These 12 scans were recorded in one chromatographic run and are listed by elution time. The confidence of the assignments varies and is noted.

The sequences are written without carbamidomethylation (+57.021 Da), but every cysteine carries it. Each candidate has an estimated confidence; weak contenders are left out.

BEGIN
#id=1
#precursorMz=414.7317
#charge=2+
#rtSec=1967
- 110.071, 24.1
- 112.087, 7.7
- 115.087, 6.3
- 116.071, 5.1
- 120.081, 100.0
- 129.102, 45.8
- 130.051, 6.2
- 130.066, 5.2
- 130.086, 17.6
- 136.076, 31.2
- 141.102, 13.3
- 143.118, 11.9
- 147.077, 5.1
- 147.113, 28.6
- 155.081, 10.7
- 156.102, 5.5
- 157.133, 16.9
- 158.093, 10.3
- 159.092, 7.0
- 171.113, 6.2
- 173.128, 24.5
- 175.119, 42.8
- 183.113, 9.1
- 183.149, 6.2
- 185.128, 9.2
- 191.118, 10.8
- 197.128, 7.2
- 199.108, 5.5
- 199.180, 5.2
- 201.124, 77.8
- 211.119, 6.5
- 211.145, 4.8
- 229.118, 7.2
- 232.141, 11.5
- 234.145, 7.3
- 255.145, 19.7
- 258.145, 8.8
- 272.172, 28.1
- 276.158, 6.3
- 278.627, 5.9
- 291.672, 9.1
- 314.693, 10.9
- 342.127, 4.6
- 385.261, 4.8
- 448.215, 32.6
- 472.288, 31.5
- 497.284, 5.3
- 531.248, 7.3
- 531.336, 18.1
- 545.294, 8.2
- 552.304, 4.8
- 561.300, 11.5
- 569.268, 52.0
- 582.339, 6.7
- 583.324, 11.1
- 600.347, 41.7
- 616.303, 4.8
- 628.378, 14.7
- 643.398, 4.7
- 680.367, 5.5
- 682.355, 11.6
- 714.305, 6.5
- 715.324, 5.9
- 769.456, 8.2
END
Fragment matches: 112.087 is imm R-NH3 | 158.093 is y(1)-NH3 | 175.119 is y(1) | 201.124 is a(2) | 229.118 is b(2) | 255.145 is y(2)-NH3 | 272.172 is y(2) | 291.672 is y(5)-H2O++ | 472.288 is y(4) | 582.339 is y(5)-H2O | 583.324 is y(5)-NH3 | 600.347 is y(5)
Match: DIQSLPR, fairly confident
Formula: C35H61N11O12
Mass error: -1.5 ppm
Neutral mass: 827.449 Da

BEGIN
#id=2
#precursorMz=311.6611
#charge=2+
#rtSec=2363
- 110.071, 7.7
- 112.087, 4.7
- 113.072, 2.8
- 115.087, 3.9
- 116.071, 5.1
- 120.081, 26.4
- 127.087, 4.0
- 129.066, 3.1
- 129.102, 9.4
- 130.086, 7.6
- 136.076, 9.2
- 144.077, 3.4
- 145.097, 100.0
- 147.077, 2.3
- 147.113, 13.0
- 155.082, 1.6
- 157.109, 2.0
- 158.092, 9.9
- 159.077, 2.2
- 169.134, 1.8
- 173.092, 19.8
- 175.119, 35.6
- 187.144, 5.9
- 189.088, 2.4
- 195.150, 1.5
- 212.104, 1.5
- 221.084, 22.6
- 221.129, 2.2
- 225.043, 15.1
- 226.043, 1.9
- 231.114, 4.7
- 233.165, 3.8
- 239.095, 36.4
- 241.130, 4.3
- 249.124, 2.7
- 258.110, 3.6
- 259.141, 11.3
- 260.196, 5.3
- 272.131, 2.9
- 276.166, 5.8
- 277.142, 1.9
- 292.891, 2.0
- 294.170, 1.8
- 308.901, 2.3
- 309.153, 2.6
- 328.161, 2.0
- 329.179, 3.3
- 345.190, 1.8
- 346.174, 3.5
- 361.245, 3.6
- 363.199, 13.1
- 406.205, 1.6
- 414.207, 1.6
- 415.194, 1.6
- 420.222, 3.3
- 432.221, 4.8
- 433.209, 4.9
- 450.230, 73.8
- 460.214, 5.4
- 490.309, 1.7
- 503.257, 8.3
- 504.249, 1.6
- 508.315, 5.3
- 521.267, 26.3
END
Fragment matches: no assignments
Match: none found
Neutral mass: 621.308 Da

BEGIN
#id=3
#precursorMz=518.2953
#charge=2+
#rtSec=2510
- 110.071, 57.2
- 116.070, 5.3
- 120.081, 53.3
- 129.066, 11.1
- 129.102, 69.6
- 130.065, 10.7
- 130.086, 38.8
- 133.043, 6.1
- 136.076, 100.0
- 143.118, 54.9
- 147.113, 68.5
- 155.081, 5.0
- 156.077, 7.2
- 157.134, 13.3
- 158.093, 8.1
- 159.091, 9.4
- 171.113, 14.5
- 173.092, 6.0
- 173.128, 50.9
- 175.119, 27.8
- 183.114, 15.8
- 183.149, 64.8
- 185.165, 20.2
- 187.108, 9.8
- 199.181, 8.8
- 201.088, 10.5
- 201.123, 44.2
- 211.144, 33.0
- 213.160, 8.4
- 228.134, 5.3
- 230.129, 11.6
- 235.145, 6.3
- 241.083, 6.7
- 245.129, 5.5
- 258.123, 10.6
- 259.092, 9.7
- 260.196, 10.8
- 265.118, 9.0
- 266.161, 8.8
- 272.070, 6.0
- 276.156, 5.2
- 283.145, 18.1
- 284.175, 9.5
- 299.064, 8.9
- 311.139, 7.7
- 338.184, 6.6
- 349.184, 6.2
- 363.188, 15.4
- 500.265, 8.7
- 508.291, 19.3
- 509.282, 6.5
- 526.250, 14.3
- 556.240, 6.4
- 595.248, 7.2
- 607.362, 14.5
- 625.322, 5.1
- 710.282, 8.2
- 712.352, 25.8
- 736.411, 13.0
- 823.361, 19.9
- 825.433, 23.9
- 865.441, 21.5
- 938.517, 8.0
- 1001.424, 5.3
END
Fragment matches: no assignments
Match: no peptide assigned
Neutral mass: 1034.576 Da

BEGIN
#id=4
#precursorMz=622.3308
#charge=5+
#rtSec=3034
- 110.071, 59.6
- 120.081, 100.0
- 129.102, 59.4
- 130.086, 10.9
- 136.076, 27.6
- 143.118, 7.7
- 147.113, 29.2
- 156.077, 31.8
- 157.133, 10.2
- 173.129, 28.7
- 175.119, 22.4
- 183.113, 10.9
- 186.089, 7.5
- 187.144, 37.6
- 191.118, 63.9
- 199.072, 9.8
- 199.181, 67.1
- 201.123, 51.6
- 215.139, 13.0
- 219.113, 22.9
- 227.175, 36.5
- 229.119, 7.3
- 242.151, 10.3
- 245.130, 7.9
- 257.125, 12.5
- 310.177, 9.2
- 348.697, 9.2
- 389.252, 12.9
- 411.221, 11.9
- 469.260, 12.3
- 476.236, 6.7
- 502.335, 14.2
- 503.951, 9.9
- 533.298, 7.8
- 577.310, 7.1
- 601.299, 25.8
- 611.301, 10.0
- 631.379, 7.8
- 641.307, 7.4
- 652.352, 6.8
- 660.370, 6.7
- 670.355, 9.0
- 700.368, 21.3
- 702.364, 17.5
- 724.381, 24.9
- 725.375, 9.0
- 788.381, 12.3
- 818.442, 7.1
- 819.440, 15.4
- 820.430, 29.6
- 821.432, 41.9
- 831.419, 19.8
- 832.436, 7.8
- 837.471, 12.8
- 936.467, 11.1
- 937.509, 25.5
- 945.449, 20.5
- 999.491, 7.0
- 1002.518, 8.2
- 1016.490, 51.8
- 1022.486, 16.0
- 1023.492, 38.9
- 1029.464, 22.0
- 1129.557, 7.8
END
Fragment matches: 110.071 is imm H | 120.081 is imm F | 129.102 is y(1)-H2O | 130.086 is y(1)-NH3 | 147.113 is y(1) | 199.181 is a(2) | 227.175 is b(2) | 469.260 is y(9)++ | 533.298 is y(5) | 611.301 is b(5) | 652.352 is y(6)-H2O | 670.355 is y(6) | 724.381 is b(6) | 837.471 is b(7) | 937.509 is y(9)
Match: LLSHCLLVTLANHHPSEFTPAVHASLDK, fairly confident
Formula: C139H219N39O40S
Mass error: +4.9 ppm
Neutral mass: 3106.618 Da
Another precursor seems to contribute: LLANMVYQYK/2 at m/z 621.83, with 310.177 is y(2) | 601.299 is y(4) | 700.368 is y(5) | 945.449 is y(7) | 1016.490 is y(8)

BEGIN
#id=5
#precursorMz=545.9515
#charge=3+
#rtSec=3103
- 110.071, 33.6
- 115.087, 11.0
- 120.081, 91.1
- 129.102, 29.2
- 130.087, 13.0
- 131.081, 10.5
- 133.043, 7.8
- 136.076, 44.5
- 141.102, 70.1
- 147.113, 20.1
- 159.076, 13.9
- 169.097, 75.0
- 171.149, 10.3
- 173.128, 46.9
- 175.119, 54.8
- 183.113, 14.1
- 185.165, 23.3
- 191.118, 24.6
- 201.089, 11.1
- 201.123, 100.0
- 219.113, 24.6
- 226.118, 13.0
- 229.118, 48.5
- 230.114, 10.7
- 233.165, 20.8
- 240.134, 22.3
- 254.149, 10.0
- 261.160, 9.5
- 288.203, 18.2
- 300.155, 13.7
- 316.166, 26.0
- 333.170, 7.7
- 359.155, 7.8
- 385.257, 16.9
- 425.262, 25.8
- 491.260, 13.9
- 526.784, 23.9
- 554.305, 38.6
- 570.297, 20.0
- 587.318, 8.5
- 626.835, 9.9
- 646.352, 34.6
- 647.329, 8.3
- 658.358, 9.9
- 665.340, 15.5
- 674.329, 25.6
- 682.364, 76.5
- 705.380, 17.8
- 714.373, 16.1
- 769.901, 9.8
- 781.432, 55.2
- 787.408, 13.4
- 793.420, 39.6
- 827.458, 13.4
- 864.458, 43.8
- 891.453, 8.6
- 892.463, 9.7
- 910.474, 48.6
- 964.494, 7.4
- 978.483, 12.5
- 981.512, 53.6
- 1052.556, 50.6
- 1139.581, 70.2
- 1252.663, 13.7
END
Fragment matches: 133.043 is imm C(cam) | 136.076 is imm Y | 175.119 is y(1) | 288.203 is y(2) | 385.257 is y(3) | 647.329 is y(10)++ | 674.329 is y(5) | 787.408 is y(6)
Match: VDKITEYLCEPLR, fairly confident
Formula: C72H118N18O23S
Mass error: -0.7 ppm
Neutral mass: 1634.833 Da

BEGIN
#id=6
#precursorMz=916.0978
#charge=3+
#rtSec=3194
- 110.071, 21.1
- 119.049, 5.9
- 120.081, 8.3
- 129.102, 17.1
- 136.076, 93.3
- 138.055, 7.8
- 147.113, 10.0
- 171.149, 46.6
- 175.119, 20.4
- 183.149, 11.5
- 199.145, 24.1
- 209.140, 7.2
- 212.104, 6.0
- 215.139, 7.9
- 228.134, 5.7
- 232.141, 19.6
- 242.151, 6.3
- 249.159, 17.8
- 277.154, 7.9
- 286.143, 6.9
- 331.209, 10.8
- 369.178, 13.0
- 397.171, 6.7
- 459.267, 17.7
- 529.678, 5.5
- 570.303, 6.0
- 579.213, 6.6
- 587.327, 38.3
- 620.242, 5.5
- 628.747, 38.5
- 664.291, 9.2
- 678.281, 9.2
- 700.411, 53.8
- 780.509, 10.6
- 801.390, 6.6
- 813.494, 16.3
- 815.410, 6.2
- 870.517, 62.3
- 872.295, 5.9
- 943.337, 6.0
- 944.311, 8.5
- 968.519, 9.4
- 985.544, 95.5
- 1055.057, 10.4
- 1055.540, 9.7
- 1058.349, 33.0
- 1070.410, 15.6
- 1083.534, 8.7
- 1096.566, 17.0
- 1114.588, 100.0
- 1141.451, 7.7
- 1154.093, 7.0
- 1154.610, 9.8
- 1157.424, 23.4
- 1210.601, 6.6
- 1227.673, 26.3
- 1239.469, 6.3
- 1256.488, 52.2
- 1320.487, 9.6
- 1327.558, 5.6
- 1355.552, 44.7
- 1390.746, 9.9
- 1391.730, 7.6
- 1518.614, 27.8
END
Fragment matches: no assignments
Match: unknown
Neutral mass: 2745.272 Da

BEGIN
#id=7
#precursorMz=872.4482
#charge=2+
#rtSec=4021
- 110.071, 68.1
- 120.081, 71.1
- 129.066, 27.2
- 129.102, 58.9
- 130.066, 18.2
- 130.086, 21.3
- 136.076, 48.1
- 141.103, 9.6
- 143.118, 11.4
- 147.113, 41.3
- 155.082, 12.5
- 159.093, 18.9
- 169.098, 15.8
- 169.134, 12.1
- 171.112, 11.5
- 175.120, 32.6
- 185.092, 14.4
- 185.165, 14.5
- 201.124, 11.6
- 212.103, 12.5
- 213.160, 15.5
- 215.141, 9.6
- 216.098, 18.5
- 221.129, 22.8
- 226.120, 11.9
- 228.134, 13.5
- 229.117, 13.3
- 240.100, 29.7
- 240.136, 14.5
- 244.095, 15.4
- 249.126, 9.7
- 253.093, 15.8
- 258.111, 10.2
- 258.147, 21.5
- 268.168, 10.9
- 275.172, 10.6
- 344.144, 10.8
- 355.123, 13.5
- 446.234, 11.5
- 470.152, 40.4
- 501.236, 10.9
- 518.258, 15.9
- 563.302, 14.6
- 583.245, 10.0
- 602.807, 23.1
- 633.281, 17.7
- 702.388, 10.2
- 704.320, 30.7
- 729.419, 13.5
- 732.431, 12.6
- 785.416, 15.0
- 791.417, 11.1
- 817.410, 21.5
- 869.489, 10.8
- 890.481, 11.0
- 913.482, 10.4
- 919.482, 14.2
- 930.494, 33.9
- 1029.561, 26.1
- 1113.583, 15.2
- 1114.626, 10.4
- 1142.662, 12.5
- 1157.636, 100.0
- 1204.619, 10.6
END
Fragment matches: no assignments
Match: no confident match
Neutral mass: 1742.882 Da

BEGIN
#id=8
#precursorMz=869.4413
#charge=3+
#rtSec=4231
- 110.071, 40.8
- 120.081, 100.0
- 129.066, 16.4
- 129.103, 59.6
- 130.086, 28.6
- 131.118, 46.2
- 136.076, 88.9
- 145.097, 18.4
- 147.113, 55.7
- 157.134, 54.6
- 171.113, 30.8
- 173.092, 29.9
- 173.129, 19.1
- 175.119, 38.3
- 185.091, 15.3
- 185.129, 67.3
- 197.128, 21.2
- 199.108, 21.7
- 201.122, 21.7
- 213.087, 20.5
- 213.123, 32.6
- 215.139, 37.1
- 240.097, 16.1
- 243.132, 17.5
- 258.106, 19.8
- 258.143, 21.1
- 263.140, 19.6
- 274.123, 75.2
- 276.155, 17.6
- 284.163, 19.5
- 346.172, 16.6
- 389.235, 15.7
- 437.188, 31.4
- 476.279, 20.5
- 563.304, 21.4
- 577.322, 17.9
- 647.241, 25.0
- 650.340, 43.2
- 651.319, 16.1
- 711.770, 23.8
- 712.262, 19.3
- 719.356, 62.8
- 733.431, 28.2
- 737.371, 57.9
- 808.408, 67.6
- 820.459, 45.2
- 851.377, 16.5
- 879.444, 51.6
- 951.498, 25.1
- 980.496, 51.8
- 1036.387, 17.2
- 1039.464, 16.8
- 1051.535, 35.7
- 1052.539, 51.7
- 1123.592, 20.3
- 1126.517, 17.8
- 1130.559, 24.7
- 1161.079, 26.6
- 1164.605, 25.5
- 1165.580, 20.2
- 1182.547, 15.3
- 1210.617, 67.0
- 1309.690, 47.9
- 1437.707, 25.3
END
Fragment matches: no assignments
Match: unassigned
Neutral mass: 2605.302 Da

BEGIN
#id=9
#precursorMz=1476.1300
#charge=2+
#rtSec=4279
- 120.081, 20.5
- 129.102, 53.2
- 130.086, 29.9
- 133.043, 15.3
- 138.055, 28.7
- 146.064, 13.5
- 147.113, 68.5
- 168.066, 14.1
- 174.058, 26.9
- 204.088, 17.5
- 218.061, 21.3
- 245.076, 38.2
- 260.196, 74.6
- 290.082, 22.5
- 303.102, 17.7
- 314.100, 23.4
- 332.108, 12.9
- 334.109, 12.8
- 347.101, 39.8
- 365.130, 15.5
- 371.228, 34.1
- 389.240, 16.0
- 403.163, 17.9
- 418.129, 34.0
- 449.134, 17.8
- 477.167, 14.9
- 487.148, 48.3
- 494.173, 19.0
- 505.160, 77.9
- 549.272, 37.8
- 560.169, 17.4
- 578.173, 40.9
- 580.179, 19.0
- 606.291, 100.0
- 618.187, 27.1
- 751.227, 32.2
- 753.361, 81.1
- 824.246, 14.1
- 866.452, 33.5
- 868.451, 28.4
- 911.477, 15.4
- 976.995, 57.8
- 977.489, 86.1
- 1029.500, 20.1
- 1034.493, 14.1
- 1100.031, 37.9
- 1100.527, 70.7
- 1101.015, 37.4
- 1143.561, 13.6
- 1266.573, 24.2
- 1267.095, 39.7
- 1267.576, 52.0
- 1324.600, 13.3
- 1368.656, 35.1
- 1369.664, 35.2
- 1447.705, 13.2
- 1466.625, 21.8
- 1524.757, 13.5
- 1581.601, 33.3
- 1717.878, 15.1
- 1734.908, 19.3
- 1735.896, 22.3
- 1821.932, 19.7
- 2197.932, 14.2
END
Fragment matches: no assignments
Match: unassigned
Neutral mass: 2950.245 Da

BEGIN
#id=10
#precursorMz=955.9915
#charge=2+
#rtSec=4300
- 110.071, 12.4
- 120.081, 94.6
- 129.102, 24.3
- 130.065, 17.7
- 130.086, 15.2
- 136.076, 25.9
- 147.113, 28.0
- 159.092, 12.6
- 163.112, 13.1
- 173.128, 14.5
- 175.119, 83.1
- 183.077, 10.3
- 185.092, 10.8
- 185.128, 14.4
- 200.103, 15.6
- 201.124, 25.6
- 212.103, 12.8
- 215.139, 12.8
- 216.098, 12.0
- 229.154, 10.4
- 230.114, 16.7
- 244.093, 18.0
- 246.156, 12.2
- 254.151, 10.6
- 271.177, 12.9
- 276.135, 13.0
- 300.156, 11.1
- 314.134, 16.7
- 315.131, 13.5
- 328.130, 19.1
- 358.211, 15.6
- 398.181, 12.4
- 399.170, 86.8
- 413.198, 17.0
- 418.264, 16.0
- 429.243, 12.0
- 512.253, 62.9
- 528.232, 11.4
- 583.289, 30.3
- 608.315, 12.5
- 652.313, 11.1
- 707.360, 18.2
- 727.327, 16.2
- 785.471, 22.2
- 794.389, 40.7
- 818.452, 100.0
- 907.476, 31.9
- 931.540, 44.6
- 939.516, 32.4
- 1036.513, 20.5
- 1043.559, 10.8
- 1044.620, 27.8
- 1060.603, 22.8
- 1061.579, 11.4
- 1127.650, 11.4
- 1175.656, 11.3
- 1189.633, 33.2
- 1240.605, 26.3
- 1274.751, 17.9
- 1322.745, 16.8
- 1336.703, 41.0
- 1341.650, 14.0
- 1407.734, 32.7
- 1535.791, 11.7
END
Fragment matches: 120.081 is imm F | 175.119 is y(1) | 185.128 is b(2) | 200.103 is internal GAA | 608.315 is y(6) | 818.452 is y(8) | 931.540 is y(9) | 1044.620 is y(10) | 1175.656 is y(11)
Match: LAM[Oxidation]QEFMILPIGAASFR, confident
Formula: C87H139N21O23S2
Mass error: -5.7 ppm
Organism: Oryctolagus cuniculus
Neutral mass: 1909.968 Da
Another precursor seems to contribute: AGTFQAFEQFGQQLLAR/2 at m/z 956.49, with 230.114 is b(3) | 246.156 is y(2) | 1189.633 is y(10) | 1336.703 is y(11) | 1407.734 is y(12) | 1535.791 is y(13)

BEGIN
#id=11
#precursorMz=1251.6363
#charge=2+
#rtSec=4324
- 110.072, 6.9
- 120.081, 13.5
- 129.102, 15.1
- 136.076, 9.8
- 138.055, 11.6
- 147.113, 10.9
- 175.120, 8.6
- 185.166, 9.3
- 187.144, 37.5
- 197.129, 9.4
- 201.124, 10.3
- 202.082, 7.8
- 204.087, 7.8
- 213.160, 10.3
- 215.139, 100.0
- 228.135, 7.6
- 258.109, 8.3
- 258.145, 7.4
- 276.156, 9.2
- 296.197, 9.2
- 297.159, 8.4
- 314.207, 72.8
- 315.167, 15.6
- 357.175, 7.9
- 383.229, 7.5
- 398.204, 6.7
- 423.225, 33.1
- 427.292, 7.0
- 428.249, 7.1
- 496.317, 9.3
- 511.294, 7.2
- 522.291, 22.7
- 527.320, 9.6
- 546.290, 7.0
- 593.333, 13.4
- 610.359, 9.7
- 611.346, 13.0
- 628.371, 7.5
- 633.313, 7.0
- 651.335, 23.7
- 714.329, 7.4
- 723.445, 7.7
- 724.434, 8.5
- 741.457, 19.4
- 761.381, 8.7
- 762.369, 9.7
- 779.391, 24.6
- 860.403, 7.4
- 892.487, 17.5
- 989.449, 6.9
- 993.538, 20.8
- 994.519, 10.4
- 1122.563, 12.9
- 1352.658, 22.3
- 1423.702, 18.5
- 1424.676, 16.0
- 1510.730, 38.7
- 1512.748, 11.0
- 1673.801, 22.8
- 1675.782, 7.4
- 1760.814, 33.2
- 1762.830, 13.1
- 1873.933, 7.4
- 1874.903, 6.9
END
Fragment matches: no assignments
Match: unassigned
Neutral mass: 2501.258 Da

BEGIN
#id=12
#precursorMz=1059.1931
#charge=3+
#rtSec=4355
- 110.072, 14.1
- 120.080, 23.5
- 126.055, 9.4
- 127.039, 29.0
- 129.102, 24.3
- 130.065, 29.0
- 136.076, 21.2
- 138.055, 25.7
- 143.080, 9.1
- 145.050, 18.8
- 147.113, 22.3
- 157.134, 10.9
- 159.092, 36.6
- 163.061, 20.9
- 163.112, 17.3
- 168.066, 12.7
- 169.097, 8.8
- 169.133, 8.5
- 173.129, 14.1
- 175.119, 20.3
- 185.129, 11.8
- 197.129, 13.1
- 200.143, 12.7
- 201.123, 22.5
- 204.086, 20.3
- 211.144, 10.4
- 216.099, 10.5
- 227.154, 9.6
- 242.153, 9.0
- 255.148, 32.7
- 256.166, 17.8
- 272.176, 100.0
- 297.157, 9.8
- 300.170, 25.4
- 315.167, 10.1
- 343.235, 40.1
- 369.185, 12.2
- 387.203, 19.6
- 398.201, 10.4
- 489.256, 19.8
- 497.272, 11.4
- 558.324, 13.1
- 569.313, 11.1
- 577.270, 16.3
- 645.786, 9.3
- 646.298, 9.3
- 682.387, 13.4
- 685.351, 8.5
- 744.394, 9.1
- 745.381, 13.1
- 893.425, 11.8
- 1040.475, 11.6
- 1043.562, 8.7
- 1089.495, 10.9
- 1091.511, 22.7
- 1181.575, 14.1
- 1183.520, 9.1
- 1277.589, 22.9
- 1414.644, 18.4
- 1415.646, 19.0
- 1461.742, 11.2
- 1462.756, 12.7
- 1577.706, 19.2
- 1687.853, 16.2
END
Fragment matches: no assignments
Match: no confident match
Neutral mass: 3174.557 Da
A peptide near this m/z would explain some peaks: WISLNTVALVTDNAVYHWSMEGESQPVK/3 at m/z 1058.86, with 147.113 is y(1) | 300.170 is b(2) | 343.235 is y(3) | 387.203 is b(3) | 558.324 is y(5) | 744.394 is y(7) | 1277.589 is y(11) | 1414.644 is y(12) | 1577.706 is y(13)

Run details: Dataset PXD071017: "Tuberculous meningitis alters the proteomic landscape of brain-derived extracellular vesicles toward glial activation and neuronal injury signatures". The material is from Oryctolagus cuniculus. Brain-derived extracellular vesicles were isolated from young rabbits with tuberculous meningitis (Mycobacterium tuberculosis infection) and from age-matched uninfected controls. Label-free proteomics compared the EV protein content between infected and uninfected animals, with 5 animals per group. The sample: material: brain-derived extracellular vesicles. Cleaved with trypsin. The instrument in this experiment was Orbitrap Exploris 240.